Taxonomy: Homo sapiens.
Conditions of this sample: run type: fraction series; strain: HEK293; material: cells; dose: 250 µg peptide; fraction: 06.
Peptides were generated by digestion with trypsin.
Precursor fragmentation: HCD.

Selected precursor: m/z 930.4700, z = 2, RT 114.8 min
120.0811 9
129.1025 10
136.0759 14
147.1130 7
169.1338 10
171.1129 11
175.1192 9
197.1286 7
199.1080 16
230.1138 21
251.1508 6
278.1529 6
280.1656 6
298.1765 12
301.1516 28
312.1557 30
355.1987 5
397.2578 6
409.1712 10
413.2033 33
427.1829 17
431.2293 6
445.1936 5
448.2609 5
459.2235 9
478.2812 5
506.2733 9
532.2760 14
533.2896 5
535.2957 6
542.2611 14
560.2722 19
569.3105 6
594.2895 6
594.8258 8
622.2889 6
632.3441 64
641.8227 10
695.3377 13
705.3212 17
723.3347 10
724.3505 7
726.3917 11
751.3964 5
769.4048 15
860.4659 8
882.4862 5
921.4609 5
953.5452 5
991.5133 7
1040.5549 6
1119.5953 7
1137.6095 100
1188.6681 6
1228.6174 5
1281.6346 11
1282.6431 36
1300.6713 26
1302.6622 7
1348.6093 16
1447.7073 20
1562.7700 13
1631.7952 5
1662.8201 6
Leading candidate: TPVDFYPSALHPSGLMK 99%
PTMs: none
Molecular formula: C86H130N20O24S
Monoisotopic mass: 1858.9288 Da
Precursor mass error: -1.8 ppm
Share of listed intensity explained: 67%
Precursor neutral mass: 1858.925 Da
Order not shown by the fragments: T1-P2, S8-A9, G14-L15
Peak annotations:
F immonium 120.0811
y1-H2O 129.1025
Y immonium 136.0759
y1 147.1130
int(PV-CO) 169.1338
a2 171.1129
int(PV) 197.1286
b2 199.1080
int(LH) 251.1508
y2 278.1529
b3-H2O 280.1656
b3 298.1765
int(PVD) 312.1557
int(PSGL) 355.1987
b4 413.2033
y4-NH3 431.2293
y4 448.2609
int(PVDF) 459.2235
int(PSALH) 506.2733
a5 532.2760
y5 535.2957
b5-H2O 542.2611
b5 560.2722
y11 2+ 569.3105
int(PVDFY) 622.2889
y6 632.3441
a6 695.3377
b6-H2O 705.3212
b6 723.3347
y7-H2O 751.3964
y7 769.4048
y8 882.4862
p-H2O 2+ 921.4609
y10 1040.5549
y11-H2O 1119.5953
y11 1137.6095
y12 1300.6713
y14 1562.7700